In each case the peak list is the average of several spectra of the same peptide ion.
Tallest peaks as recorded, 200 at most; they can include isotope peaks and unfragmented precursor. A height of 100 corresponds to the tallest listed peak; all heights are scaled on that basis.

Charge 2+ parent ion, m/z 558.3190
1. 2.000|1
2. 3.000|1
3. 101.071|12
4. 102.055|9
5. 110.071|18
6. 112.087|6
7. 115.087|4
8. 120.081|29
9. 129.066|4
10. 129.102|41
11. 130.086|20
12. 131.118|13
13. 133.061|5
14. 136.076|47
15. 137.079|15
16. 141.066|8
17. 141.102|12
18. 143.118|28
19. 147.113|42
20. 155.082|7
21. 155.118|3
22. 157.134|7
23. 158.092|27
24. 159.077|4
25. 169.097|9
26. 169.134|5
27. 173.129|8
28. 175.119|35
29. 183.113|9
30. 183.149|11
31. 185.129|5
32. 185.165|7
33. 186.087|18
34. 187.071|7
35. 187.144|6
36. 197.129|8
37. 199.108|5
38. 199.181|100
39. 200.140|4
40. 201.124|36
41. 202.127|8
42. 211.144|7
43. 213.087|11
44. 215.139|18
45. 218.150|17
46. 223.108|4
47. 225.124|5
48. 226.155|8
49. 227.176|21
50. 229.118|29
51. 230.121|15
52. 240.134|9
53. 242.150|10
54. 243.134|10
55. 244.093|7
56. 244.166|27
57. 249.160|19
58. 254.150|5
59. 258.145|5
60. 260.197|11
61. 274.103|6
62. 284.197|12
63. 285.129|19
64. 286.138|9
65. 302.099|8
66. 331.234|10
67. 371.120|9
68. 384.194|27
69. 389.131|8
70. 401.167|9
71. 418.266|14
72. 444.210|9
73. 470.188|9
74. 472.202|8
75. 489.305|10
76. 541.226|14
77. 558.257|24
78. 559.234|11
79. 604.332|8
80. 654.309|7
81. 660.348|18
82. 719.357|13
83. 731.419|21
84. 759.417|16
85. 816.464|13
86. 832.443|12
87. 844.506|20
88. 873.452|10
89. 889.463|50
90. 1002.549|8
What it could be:
- IIGLDDASIAK (confidence 99%)
Mods: none | Calculated mass: 1114.6234 Da | Matched intensity: 36% | Residues the ladder does not order: none
Fragment annotation:
m/z 199.18: a2
m/z 889.46: y9
m/z 147.11: y1
m/z 129.10: y1-H2O
m/z 201.12: y2-NH3
m/z 227.18: b2
m/z 130.09: y1-NH3
m/z 218.15: y2
m/z 418.27: y4
m/z 719.36: y7
m/z 284.20: b3
m/z 832.44: y8
m/z 489.31: y5
m/z 331.23: y3
m/z 401.17: internal GLDD
m/z 286.14: internal GLD
m/z 202.13: y2-NH3 isotope
m/z 302.10: internal DDA
m/z 604.33: y6
m/z 389.13: internal DDAS
m/z 1002.55: y10
m/z 274.10: internal DAS
m/z 200.14: y2-H2O

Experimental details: In terms of species, the sample is from Escherichia coli. The fragments were produced by HCD.